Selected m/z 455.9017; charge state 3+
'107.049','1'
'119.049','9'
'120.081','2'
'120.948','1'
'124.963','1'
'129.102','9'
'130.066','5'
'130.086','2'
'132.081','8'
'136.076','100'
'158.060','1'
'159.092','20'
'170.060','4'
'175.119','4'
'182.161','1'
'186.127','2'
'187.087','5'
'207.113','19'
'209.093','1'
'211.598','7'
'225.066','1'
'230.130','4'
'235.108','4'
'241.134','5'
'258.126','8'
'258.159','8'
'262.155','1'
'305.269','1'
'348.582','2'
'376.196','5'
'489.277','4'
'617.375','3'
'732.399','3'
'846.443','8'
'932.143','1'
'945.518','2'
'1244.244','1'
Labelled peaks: y1 +R = 175.119, y2 +S = 262.155, y3 +N = 376.196, y4 +I = 489.277, y5 +K = 617.375, y6 +D = 732.399, y7 +N = 846.443, y8 +V = 945.518, b2 +YA = 235.108, a2 = 207.113, internal-AW-CO = 230.130, internal-AW = 258.126, imm Y = 136.076, imm W = 159.092
Candidate peptides: {"YAWVNDKINSR": "high"}
Formula: C61H92N18O18
Calculated monoisotopic mass: 1364.6837 Da
Mass error: -0.3 ppm
Explained intensity: 70%
Backbone bonds with an ion: 9 of 10
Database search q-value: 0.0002
Taxon: Cupriavidus necator
Residues whose order the peaks leave open: Y1-A2

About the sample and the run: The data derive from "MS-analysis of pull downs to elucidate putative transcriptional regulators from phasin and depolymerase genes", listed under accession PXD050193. The sample is from Cupriavidus necator H16. Sample details: strain: Re2058/pCB113 (derived from H16); material: promoter pull-down eluate from crude protein extract; medium: mineral salts medium with canola oil and urea; treatment: promoter DNA pull-down. The enzyme used for digestion was trypsin. For these measurements the instrument was Q Exactive HF. Where isotope peaks gave a fragment's charge, it was converted to its singly charged m/z.